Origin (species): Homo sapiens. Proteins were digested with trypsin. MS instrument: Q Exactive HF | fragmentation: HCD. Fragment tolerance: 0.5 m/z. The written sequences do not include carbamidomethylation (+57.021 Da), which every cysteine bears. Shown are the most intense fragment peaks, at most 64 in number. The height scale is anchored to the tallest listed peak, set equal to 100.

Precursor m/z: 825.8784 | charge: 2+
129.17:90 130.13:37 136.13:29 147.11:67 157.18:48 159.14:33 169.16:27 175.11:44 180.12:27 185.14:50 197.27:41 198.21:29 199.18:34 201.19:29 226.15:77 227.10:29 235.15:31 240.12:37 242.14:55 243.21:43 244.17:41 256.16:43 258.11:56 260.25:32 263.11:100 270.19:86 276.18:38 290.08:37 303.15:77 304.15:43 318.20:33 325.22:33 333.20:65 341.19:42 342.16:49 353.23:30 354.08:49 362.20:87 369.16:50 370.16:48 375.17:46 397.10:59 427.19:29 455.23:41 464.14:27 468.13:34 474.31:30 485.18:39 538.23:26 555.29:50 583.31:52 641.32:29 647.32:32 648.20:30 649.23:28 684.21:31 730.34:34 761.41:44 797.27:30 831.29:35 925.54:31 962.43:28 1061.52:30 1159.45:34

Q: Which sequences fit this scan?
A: DGSHWFTMQSVVEK [99%]

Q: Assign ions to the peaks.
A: 129.17 is y1-H2O | 147.11 is y1 | 159.14 is immonium W | 242.14 is b3-H2O | 260.25 is b3 | 276.18 is y2 | 375.17 is y3 | 397.10 is b4 | 474.31 is y4 | 583.31 is b5 | 730.34 is b6 | 831.29 is b7 | 962.43 is b8

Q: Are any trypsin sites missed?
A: No missed sites.

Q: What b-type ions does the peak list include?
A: b3, b4, b5, b6, b7 and b8.

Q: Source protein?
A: UDP-glucuronosyltransferase 1A7 (UGT1A7, Q9HAW7), residues 34 to 47; the same sequence is also encoded elsewhere (other genes: 2).